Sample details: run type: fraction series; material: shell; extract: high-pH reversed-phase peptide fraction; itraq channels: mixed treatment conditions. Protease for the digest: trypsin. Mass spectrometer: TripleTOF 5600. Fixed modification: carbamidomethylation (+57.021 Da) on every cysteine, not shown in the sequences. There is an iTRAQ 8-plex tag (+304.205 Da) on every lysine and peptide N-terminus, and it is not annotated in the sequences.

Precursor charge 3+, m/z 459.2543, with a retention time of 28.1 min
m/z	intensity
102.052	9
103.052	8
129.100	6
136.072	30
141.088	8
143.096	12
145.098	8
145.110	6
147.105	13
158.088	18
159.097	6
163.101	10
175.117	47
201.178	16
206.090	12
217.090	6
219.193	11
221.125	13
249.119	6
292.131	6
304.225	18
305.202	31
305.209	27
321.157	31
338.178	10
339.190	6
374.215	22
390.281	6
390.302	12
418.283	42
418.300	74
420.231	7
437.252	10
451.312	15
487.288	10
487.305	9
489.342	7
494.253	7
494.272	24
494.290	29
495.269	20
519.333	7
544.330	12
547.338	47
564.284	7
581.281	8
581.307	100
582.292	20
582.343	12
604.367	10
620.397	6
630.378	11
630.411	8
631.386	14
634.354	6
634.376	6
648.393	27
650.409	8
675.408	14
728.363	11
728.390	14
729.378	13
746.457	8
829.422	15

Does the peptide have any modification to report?
None.

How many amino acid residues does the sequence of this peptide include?
Number of residues: 9.

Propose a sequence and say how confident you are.
#1 LETFSGVYR (firm, 99%)

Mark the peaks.
y1+ +R at 175.117, y2+ +Y at 338.178, y3+ +V at 437.252, y4+ +G at 494.272, y5+ +S at 581.307, y6+ +F at 728.363, y7+ +T at 829.422, b1+ +L at 418.300, b2+ +E at 547.338, b3+ +T at 648.393, y2-NH3+ at 321.157, y3-NH3+ at 420.231, y5-NH3+ at 564.284, b3-H2O+ at 630.378, a1+ at 390.302, a3+ at 620.397, FSG internal at 292.131